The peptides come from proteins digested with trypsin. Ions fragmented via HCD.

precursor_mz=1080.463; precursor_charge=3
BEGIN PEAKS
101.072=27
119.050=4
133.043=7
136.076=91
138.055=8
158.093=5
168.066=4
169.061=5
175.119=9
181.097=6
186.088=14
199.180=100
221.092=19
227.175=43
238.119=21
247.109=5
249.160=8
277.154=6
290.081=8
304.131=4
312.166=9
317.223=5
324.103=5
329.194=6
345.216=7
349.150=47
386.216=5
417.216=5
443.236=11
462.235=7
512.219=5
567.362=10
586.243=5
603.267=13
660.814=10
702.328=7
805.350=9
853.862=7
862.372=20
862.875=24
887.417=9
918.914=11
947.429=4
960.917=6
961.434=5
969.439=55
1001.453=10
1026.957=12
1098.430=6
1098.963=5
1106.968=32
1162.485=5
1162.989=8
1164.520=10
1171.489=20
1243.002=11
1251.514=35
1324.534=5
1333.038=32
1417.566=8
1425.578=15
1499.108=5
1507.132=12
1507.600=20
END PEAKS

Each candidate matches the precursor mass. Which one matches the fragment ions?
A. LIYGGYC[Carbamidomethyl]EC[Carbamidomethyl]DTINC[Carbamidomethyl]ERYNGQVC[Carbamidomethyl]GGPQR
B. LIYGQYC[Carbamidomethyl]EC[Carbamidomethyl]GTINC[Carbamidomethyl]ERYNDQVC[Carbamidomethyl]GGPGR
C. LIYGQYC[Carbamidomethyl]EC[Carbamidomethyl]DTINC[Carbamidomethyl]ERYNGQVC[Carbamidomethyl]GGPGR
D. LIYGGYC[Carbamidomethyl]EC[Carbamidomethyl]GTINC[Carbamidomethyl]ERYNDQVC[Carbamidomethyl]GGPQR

Final answer: C, LIYGQYC[Carbamidomethyl]EC[Carbamidomethyl]DTINC[Carbamidomethyl]ERYNGQVC[Carbamidomethyl]GGPGR.

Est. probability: 0.99
Fragment matches:
  175.119 y1
  329.194 y3
  386.216 y4
  443.236 y5
  603.267 y6
  702.328 y7
  887.417 y9
  1001.453 y10
  1164.520 y11
  660.814 y12++
  805.350 y14++
  862.372 y15++
  918.914 y16++
  969.439 y17++
  1026.957 y18++
  1106.968 y19++
  1171.489 y20++
  1251.514 y21++
  1333.038 y22++
  1425.578 y24++
  227.175 b2
  158.093 y1-NH3
  312.166 y3-NH3
  586.243 y6-NH3
  853.862 y15-NH3++
  960.917 y17-NH3++
  1162.485 y20-H2O++
  1243.002 y21-NH3++
  1324.534 y22-NH3++
  199.180 a2
  186.088 GQ internal
  221.092 YG internal
  249.160 IY-CO internal
  277.154 IY internal
  290.081 C[Carbamidomethyl]E internal
  324.103 YC[Carbamidomethyl] internal
  349.150 YGQ internal
  462.235 IYGQ internal
  101.072 Imm-Q
  133.043 Imm-C(cam)
  136.076 Imm-Y
  862.875 y15++ M+1
  1162.989 y20-H2O++ M+1